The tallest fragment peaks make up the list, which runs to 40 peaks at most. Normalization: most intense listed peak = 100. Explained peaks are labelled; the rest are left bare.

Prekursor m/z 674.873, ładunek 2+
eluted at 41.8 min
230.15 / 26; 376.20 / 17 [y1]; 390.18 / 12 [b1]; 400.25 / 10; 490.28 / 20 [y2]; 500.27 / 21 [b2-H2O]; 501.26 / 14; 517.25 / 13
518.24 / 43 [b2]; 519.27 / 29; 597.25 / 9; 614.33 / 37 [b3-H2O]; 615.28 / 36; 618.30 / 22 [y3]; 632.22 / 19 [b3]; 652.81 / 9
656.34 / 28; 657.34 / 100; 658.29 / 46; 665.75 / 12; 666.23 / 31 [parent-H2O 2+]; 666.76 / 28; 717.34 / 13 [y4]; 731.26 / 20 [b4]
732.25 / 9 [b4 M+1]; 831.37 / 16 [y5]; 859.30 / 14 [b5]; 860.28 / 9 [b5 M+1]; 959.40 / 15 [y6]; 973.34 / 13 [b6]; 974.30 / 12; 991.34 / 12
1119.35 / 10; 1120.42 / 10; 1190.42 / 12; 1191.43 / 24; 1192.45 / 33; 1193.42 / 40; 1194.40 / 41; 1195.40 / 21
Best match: [TMT6plex]-C[Carbamidomethyl]QNVQNK[TMT6plex] (0.99)
Mods: a TMT 6/10/11-plex tag on the N-terminus, carbamidomethylation on C1 and a TMT 6/10/11-plex tag on K7; Share of listed intensity explained: 36%; Bond coverage: 6 of 6; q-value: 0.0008; Protein: Factor VII-activating protease (HABP2, Q5E9Z2)

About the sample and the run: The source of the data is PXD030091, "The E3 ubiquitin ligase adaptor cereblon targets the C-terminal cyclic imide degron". Species listed for the study: Homo sapiens and Bos taurus. The study maps C-terminal cyclic imide post-translational modifications in proteins and tests whether the E3 ligase adaptor cereblon recognises them as degrons. Proteomes of tissues (red blood cells, bovine lens) and human cell lines were profiled by TMT-labelled quantitative proteomics to see how cereblon regulates these modifications globally. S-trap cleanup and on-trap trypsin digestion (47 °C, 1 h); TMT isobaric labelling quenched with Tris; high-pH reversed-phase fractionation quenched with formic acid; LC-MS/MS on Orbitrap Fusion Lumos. Experimental condition: strain: MM.1S; material: cells. The sample was digested using trypsin. Tandem mass spectra were obtained on Orbitrap Fusion Lumos by means of CID fragmentation. Expect fragment mass errors of up to 0.5 m/z.